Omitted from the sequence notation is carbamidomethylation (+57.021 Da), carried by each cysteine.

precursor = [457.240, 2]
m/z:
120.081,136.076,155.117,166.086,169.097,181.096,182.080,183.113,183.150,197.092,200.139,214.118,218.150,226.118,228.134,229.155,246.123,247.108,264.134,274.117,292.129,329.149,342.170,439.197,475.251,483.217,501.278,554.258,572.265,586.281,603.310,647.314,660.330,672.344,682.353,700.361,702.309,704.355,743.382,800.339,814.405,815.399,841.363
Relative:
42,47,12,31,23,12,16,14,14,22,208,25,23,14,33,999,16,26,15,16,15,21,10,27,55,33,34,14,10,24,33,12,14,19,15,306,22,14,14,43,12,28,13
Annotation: 218.150 [y2]; 475.251 [y5]; 603.310 [y6]; 700.361 [y7]; 814.405 [y8]; 214.118 [b2]; 200.139 [y2-H2O]; 586.281 [y6-NH3]; 682.353 [y7-H2O]; 342.170 [y7-NH3²⁺]; 197.092 [b2-NH3]; 483.217 [int. PQGAE]; 554.258 [int. PQGAEA]
Peptide: VNPQGAEAK
Assignment confidence: confident
PTMs: none | Share of listed intensity explained: 33% | Bond coverage: 5 of 8 | Neutral mass: 912.465 Da | Peptide ends: one end was not made by the enzyme

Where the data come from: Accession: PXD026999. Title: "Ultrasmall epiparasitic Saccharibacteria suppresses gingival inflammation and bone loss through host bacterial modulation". The sample derives from Schaalia odontolytica. Recorded for this sample: material: cell wall; medium: brain heart infusion (BHI) broth; time: 24 h growth; extract: mutanolysin-released cell wall proteins. The digest was prepared with trypsin. The measurements were made on Orbitrap Fusion.